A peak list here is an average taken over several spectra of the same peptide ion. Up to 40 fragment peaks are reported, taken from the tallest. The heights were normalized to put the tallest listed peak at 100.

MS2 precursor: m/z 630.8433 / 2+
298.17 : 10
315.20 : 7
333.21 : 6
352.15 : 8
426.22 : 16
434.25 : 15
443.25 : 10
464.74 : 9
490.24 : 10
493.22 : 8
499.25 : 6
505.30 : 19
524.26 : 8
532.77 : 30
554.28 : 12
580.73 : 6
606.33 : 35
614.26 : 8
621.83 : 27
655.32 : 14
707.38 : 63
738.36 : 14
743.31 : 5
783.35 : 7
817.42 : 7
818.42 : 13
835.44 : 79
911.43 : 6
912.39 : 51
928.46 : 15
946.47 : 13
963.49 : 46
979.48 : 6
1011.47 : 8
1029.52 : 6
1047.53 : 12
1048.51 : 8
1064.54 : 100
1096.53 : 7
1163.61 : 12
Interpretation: PVTQQTTATSVK
Posterior probability: 99%
Modified residues: none; Calculated monoisotopic mass: 1259.6721 Da; Cleavages seen: 9 of 11; Order not fixed by the main ion series: S10-K12
Interpreted peaks:
298.17 b(3)
315.20 y(3)-H2O
333.21 y(3)
426.22 b(4)
434.25 y(4)
505.30 y(5)
524.26 y(10)-NH3^2
532.77 y(10)^2
554.28 b(5)
606.33 y(6)
621.83 prec-H2O^2
655.32 b(6)
707.38 y(7)
738.36 b(7)-H2O
817.42 y(8)-H2O
818.42 y(8)-NH3
835.44 y(8)
911.43 b(9)-NH3
928.46 b(9)
946.47 y(9)-NH3
963.49 y(9)
1047.53 y(10)-NH3
1064.54 y(10)
1096.53 b(11)-H2O
1163.61 y(11)

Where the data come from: The sample was prepared from Zea mays. Peptides were fragmented with CID.